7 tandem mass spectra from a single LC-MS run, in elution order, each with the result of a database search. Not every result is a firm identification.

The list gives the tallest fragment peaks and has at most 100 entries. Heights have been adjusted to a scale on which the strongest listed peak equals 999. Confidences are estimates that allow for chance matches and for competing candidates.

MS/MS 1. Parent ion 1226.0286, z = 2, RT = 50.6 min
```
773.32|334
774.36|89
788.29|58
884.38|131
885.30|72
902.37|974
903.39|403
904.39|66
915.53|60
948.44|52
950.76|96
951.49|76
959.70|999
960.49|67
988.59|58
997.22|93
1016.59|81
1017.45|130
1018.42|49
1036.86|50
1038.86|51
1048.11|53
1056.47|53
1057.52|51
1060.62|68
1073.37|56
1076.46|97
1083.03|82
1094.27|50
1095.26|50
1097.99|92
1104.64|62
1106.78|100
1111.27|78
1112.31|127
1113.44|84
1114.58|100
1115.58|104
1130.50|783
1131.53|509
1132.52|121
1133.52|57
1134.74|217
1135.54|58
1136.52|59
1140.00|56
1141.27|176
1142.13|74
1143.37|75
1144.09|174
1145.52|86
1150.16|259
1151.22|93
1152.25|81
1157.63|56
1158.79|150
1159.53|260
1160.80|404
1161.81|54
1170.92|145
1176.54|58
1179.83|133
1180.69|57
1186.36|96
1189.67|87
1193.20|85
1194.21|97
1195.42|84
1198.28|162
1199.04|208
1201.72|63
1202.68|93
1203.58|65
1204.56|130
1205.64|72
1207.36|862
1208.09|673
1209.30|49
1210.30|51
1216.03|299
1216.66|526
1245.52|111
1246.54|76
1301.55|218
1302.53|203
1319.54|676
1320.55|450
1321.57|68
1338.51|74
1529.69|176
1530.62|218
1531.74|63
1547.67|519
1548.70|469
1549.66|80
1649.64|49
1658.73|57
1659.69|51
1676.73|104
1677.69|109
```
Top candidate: ELSSDRLNC[Carbamidomethyl]EDIDEC[Carbamidomethyl]RTSSY via the M+2 peak, 0.90
Molecular formula: C96H153N29O42S2
Intensity explained: 52%
Backbone bonds with an ion: 9 of 19
Order taken from the database: L2-S3, S4-D5, R6-N8, C9-E10, C15-Y20
Peak assignments: 773.32 (y6) | 774.36 (y6 M+1) | 884.38 (y7-H2O) | 902.37 (y7) | 903.39 (y7 M+1) | 915.53 (b8) | 959.70 (y15^2+) | 1017.45 (y8) | 1018.42 (y8 M+1) | 1060.62 (y17^2+) | 1130.50 (y9) | 1131.53 (y9 M+1) | 1160.80 (y19^2+) | 1176.54 (a10) | 1204.56 (b10) | 1205.64 (b10 M+1) | 1216.03 (p-H2O^2+) | 1245.52 (y10) | 1246.54 (y10 M+1) | 1301.55 (b11-H2O) | 1319.54 (b11) | 1320.55 (b11 M+1) | 1529.69 (b13-H2O) | 1530.62 (b13-NH3) | 1531.74 (b13-NH3 M+1) | 1547.67 (b13) | 1548.70 (b13 M+1) | 1658.73 (b14-H2O) | 1676.73 (b14) | 1677.69 (b14 M+1)

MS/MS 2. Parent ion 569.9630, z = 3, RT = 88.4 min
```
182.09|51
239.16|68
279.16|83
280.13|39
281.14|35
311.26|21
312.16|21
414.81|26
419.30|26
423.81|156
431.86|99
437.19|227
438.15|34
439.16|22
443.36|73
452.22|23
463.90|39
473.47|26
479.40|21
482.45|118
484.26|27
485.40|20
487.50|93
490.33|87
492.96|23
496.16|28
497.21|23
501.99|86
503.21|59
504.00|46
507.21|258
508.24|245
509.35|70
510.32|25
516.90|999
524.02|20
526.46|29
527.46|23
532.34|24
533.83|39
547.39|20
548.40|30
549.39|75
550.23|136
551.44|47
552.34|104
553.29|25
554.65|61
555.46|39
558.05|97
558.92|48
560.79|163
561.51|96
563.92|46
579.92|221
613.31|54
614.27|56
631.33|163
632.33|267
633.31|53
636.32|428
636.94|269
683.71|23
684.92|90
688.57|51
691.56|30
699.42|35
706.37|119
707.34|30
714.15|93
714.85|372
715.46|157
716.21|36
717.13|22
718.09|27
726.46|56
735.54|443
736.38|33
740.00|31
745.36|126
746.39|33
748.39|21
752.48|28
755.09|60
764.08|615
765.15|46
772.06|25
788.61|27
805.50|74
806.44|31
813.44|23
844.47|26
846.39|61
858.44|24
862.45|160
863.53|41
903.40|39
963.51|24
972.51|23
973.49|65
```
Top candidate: KN[Deamidated]C[Carbamidomethyl]IDITGVRLPTGY, 0.90
Molecular formula: C74H122N20O24S
Intensity explained: 42%
Backbone bonds with an ion: 10 of 14
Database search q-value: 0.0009
Order taken from the database: K1-D5
Peak assignments: 182.09 (y1) | 239.16 (y2) | 423.81 (b7^2+) | 431.86 (y8^2+) | 437.19 (y4) | 438.15 (y4 M+1) | 482.45 (y9^2+) | 501.99 (b9^2+) | 550.23 (y5) | 579.92 (b10^2+) | 614.27 (b5-H2O) | 632.33 (b5) | 633.31 (b5 M+1) | 636.32 (b11^2+) | 684.92 (b12^2+) | 706.37 (y6) | 707.34 (y6 M+1) | 735.54 (b13^2+) | 745.36 (b6) | 746.39 (b6 M+1) | 764.08 (b14^2+) | 805.50 (y7) | 806.44 (y7 M+1) | 846.39 (b7) | 862.45 (y8) | 863.53 (y8 M+1) | 903.40 (b8) | 963.51 (y9)

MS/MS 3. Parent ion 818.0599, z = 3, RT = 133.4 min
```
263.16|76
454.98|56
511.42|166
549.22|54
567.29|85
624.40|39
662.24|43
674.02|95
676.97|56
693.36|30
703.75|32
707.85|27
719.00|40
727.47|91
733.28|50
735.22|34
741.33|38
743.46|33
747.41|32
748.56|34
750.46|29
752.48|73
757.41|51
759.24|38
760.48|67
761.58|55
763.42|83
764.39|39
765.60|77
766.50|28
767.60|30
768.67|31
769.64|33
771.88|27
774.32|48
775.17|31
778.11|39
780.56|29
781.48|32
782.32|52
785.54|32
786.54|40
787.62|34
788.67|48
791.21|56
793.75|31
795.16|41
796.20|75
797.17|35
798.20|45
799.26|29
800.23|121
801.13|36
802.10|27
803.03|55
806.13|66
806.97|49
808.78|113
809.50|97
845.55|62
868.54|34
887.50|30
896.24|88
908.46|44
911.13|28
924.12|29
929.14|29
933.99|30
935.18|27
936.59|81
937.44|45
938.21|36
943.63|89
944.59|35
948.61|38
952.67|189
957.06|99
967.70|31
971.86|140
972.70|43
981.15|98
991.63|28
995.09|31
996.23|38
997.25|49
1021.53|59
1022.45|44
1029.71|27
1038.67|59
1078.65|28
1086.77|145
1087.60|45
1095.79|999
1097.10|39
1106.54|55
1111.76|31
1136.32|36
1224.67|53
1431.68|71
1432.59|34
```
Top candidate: NRAPQPDELPEVDN[Deamidated]LTLDGNPF, 0.95
Molecular formula: C106H162N28O39
Intensity explained: 39%
Backbone bonds with an ion: 9 of 21
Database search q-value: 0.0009
Order taken from the database: N1-Q5, P6-E8, P10-V12, N14-L15, D18-N20, P21-F22
Peak assignments: 263.16 (y2) | 511.42 (b9^2+) | 567.29 (b5) | 662.24 (y6) | 674.02 (b12^2+) | 763.42 (y7) | 764.39 (y7 M+1) | 896.24 (b16^2+) | 908.46 (b8) | 943.63 (b17-H2O^2+) | 952.67 (b17^2+) | 991.63 (y9) | 1021.53 (b9) | 1022.45 (b9 M+1) | 1086.77 (b20-H2O^2+) | 1095.79 (b20^2+) | 1106.54 (y10) | 1431.68 (y13) | 1432.59 (y13 M+1)

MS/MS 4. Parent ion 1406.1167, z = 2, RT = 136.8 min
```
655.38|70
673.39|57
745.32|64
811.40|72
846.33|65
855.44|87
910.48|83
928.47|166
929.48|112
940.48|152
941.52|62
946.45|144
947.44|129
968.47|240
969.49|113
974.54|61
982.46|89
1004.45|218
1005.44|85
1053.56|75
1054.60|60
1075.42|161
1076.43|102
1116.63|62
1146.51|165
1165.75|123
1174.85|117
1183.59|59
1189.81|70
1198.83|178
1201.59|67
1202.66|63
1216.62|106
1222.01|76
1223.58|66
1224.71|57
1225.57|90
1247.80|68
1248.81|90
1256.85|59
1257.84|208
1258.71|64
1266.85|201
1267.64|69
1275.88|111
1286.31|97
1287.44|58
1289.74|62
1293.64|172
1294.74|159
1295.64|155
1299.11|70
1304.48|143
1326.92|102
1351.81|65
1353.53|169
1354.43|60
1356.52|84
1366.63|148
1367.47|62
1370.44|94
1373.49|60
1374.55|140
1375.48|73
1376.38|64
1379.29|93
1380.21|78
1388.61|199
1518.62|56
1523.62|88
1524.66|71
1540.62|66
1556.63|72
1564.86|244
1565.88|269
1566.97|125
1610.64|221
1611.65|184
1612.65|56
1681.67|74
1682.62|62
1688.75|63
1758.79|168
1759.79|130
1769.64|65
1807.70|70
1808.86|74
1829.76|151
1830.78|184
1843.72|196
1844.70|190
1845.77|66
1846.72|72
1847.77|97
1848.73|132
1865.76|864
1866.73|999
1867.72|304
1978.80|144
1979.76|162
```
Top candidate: no confident match

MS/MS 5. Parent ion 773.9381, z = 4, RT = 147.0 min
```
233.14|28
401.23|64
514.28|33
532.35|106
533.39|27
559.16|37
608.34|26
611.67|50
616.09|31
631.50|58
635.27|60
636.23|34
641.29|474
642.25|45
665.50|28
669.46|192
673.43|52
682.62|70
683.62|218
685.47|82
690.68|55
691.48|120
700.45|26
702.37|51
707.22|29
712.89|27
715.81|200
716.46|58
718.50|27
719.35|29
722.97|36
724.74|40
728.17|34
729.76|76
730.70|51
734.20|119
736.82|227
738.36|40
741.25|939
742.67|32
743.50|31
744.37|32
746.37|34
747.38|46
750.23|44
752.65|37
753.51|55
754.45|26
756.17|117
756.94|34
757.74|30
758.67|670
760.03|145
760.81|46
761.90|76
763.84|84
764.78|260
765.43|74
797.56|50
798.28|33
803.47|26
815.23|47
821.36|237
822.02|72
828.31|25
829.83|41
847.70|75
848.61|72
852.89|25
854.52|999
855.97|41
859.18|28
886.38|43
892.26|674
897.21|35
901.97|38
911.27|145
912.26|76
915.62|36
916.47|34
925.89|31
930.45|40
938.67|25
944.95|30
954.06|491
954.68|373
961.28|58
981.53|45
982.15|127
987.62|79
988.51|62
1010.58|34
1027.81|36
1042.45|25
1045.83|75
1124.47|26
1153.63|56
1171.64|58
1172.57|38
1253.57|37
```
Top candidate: RTTVEIKIIEGEPNLKVPGN[Deamidated]VTAVLGETL via the M+1 peak, 0.80; alternatively RTTVEIKIIEGEPN[Deamidated]LKVPGNVTAVLGETL via the M+1 peak, 0.10
Peak assignments, assuming the first: 233.14 (y2) | 532.35 (y5) | 533.39 (y5 M+1) | 631.50 (y6) | 641.29 (b17^3+) | 685.47 (b12^2+) | 700.45 (b6) | 702.37 (y7) | 734.20 (b13^2+) | 756.17 (y15^2+) | 763.84 (b21^3+) | 803.47 (y8) | 821.36 (b23^3+) | 854.52 (b24^3+) | 892.26 (b25^3+) | 911.27 (b26^3+ or b16^2+) | 954.06 (b27^3+) | 954.68 (y19^2+) | 1171.64 (y12) | 1172.57 (y12 M+1)

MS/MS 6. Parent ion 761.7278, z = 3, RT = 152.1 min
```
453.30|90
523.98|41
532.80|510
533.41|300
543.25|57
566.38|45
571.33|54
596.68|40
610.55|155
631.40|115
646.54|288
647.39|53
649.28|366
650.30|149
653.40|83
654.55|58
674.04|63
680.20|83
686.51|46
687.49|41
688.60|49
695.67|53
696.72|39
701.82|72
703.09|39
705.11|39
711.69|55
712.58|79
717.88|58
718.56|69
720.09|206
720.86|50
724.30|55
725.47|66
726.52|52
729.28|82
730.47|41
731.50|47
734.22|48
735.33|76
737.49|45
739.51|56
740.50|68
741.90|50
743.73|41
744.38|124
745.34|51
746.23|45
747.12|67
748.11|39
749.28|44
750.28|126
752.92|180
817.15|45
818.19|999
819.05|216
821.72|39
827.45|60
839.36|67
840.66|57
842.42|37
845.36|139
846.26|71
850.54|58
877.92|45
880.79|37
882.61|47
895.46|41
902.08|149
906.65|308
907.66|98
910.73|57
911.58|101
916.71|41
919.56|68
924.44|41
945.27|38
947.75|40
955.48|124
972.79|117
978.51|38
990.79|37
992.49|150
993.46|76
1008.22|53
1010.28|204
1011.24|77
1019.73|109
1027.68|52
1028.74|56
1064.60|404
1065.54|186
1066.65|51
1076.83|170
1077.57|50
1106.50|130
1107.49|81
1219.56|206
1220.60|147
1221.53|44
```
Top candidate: YTPTGEPVFGGLPQN[Deamidated]ASLIAHL, 0.95
Molecular formula: C105H159N25O32
Intensity explained: 50%
Backbone bonds with an ion: 12 of 21
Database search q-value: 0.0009
Order taken from the database: Y1-T2, P3-E6, P7-V8, P13-Q14, N15-A16, A20-H21
Peak assignments: 453.30 (y4) | 532.80 (y10^2+) | 566.38 (y5) | 610.55 (b12^2+) | 646.54 (y13^2+) | 649.28 (b6) | 650.30 (b6 M+1) | 653.40 (y6) | 720.09 (y14^2+) | 818.19 (y16^2+) | 839.36 (y8) | 845.36 (b8) | 846.26 (b8 M+1) | 902.08 (y18-H2O^2+) | 972.79 (b19^2+) | 992.49 (b9) | 993.46 (b9 M+1) | 1010.28 (y20^2+) | 1064.60 (y10) | 1065.54 (y10 M+1) | 1076.83 (b21^2+) | 1106.50 (b11) | 1107.49 (b11 M+1) | 1219.56 (b12) | 1220.60 (b12 M+1)

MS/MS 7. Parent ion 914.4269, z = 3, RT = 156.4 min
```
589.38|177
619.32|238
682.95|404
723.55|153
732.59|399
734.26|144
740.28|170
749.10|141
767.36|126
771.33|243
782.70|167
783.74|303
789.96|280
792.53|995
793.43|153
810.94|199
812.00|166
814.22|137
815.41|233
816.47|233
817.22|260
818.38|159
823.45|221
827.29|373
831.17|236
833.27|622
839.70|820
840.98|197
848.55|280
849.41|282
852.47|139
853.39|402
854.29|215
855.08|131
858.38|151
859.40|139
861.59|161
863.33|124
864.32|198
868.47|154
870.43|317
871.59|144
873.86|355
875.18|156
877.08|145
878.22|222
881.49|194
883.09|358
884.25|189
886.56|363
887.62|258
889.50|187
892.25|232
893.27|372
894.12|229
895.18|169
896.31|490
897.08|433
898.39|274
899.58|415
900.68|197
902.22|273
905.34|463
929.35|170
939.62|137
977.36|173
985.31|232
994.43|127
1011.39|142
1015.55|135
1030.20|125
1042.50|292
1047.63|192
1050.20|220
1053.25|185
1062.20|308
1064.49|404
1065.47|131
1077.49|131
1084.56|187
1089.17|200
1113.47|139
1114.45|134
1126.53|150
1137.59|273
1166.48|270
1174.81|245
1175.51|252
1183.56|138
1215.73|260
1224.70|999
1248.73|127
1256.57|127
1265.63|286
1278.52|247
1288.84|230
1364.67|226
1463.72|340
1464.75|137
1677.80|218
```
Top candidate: MISRTPEVTC[Trioxidation]VVVDVSQDDPEVQF, 0.85; alternatively something unlisted, 0.15
Molecular formula: C115H185N29O44S2
Intensity explained: 30%
Backbone bonds with an ion: 15 of 23
Order taken from the database: M1-T5, P6-E7, V8-T9, P20-V22
Peak assignments: 589.38 (b5) | 619.32 (y5) | 682.95 (b12^2+) | 732.59 (b13^2+) | 734.26 (y6) | 789.96 (b14^2+) | 815.41 (b7) | 839.70 (b15^2+) | 849.41 (y7) | 883.09 (b16^2+) | 977.36 (y8) | 1015.55 (b9) | 1062.20 (b19^2+) | 1064.49 (y9) | 1065.47 (y9 M+1) | 1166.48 (b10) | 1224.70 (b22^2+) | 1265.63 (b11) | 1278.52 (y11) | 1288.84 (b23^2+) | 1364.67 (b12) | 1463.72 (b13) | 1464.75 (b13 M+1) | 1677.80 (b15)

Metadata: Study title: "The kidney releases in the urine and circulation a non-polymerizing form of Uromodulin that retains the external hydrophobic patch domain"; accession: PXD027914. The analysed material came from Homo sapiens. The protease used was chymotrypsin. Fragmentation type: CID. Expect fragment mass errors of up to 0.5 m/z.